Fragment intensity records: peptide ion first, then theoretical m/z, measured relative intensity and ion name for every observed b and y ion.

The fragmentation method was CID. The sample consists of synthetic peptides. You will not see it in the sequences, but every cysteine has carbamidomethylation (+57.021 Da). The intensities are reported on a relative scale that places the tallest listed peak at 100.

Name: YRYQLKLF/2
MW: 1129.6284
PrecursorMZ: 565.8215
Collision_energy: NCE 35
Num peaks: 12
279.170 9 y2
320.172 2 b2
406.239 1 y6^2+
407.265 6 y3
426.740 4 b6^2+
483.235 100 b3
484.290 2 y7^2+
520.349 18 y4
611.294 4 b4
724.378 19 b5
811.471 2 y6
852.473 31 b6

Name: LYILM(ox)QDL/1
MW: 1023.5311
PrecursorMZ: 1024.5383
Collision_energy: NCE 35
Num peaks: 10
375.187 7 y3
390.239 6 b3
503.323 7 b4
522.223 35 y4
635.307 41 y5
650.358 36 b5
748.391 34 y6
778.417 44 b6
893.444 100 b7
911.454 4 y7

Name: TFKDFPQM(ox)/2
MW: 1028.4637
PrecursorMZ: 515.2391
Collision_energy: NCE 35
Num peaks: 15
166.053 31 y1
249.123 37 b2
294.112 11 y2
368.687 6 b6^2+
377.218 9 b3
391.165 100 y3
432.716 17 b7^2+
464.715 11 y7^2+
492.245 29 b4
538.233 11 y4
639.314 77 b5
653.260 11 y5
736.366 14 b6
781.355 66 y6
864.425 57 b7

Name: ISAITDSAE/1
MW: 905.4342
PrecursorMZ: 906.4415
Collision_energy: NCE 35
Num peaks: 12
272.160 4 b3
306.130 3 y3
385.245 6 b4
421.157 2 y4
486.292 8 b5
522.204 35 y5
601.319 25 b6
635.288 17 y6
688.351 34 b7
706.325 17 y7
759.388 100 b8
793.357 4 y8